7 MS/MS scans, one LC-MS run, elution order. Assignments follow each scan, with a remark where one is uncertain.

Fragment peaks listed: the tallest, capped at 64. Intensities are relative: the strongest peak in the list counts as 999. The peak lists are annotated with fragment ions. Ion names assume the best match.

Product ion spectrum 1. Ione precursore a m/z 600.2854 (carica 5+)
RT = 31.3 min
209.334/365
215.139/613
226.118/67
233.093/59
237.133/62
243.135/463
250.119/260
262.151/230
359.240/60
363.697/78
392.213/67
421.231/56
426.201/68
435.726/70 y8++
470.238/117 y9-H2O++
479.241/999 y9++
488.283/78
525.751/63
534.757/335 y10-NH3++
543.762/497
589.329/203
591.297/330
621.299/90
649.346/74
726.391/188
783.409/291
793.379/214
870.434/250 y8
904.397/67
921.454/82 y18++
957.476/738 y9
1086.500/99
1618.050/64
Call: DASPPEERESGGLFSPGTPQSQDGPLGQR at M+1 50%; DASPPEERESGGLFSPGTPQ(+0.98)SQDGPLGQR 10%; other 40%
Either deamidation, or the instrument picked a heavier isotope.

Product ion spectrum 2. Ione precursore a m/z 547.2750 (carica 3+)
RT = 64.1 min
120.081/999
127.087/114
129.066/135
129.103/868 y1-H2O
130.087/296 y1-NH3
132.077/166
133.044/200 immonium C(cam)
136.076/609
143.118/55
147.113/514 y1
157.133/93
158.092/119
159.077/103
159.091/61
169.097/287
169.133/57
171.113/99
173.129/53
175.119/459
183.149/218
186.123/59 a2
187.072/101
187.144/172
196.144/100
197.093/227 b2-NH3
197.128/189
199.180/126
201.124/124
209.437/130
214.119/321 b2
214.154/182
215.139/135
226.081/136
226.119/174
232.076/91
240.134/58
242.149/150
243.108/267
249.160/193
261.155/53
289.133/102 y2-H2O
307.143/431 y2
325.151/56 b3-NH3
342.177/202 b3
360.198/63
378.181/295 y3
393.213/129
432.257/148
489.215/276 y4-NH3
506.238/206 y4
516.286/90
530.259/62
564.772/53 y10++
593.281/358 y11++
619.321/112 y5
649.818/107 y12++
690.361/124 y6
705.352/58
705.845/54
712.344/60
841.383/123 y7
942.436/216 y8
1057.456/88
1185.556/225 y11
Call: VNQIGSVTEAIQAC(+57.02)K and a sodium ion in place of a proton (+21.982 Da), position not fixed by the fragments 90%

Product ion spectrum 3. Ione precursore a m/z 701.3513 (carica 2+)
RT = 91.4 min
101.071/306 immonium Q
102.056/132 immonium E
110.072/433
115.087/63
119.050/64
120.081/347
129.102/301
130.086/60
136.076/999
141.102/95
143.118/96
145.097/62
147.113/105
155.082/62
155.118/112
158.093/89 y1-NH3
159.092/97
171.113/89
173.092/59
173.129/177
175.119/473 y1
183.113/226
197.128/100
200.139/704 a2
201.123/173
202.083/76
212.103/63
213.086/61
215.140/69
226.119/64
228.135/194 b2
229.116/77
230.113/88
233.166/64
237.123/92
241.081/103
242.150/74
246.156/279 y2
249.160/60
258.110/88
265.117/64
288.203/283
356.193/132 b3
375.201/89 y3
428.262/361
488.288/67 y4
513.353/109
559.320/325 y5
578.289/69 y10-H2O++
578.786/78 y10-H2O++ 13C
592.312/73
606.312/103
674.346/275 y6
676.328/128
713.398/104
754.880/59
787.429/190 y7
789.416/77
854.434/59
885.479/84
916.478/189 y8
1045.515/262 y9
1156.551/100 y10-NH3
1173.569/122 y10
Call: NLQEEIDALEAR at M+1 90%

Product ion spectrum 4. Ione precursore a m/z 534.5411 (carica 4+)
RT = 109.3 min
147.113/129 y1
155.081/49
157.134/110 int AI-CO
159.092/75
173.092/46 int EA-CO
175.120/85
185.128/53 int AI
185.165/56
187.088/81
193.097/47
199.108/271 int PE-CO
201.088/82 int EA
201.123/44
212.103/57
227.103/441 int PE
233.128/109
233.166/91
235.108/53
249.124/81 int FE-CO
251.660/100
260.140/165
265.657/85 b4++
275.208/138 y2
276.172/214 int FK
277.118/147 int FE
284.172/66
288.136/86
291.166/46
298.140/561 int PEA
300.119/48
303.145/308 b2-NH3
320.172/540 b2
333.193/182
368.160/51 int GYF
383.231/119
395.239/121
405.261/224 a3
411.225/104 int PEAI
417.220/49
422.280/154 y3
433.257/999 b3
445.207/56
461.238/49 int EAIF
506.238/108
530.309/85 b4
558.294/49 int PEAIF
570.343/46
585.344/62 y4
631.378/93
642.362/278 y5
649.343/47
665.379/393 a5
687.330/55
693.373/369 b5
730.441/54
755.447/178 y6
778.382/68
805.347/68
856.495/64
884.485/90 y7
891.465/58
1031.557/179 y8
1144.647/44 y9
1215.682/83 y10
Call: YRLPYPEAIFEIGYFKK at M+1 99%
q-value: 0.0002

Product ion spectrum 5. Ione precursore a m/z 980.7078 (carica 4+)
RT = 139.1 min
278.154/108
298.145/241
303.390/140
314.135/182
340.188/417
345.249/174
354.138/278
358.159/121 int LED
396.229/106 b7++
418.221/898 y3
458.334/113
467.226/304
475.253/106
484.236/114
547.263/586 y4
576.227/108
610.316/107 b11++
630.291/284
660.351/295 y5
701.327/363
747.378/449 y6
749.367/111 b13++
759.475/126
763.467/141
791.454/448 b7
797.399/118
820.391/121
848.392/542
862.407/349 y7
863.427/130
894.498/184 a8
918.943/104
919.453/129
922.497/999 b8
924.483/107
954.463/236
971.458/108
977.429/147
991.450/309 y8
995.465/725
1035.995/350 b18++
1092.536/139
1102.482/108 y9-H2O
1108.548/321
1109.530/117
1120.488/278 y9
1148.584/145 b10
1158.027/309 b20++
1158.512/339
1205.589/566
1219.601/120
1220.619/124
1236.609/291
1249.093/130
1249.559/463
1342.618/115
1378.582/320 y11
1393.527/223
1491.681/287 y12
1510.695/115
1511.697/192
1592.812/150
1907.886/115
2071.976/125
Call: RPHSLSIMPEAYDSDEELEDILEEEEDSLEWGR at M+1 99%
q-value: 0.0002

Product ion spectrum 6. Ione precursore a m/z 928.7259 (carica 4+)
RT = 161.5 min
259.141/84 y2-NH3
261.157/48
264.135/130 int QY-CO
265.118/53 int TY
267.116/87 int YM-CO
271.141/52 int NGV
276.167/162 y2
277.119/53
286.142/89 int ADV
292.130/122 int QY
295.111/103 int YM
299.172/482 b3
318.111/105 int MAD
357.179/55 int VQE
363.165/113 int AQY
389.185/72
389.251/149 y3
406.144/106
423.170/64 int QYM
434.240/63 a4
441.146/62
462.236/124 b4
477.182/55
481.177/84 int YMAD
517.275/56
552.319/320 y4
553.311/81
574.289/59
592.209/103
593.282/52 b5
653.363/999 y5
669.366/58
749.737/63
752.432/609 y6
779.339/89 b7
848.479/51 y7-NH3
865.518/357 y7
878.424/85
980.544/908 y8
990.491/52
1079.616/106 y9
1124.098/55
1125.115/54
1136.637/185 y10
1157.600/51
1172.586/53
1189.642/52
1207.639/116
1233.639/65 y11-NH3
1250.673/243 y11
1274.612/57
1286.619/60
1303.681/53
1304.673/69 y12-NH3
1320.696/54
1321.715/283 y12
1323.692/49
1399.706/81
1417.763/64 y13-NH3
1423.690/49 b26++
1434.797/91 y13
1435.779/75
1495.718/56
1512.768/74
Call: VAQYMADVLEDSKDKVQENLLANGVDLVTYITR at M+1 50%; VAQYMADVLEDSKDKVQEN(+0.98)LLANGVDLVTYITR 25%; VAQYMADVLEDSKDKVQ(+0.98)ENLLANGVDLVTYITR 10%; other 15%

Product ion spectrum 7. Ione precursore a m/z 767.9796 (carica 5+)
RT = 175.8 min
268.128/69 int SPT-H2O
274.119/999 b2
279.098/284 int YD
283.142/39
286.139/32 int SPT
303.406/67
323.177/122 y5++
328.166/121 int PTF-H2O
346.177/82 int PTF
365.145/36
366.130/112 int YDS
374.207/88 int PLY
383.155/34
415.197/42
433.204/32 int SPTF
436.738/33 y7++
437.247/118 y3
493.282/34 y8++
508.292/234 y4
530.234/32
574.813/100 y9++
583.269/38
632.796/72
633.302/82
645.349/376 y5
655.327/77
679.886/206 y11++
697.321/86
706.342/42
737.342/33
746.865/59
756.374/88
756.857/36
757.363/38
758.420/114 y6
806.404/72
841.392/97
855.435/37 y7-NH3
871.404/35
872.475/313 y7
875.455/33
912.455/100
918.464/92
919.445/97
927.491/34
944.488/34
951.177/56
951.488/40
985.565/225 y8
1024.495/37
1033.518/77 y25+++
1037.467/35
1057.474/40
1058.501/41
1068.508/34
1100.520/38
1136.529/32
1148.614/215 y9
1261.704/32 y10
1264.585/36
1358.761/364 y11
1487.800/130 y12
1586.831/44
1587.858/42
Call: SWYDSPTFVEDLEHLYHQVEPLYLNLHAYVR at M+2 85%; SWYDSPTFVEDLEHLYHQ(+0.98)VEPLYLNLHAYVR at M+1 5%
Either deamidation, or the instrument picked a heavier isotope.
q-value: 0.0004

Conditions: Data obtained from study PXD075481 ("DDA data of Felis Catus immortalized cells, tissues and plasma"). The analysed material came from Felis catus. Sample conditions: material: brain tissue; health: healthy. The proteins had been digested by trypsin. Acquired on Q Exactive HF with HCD.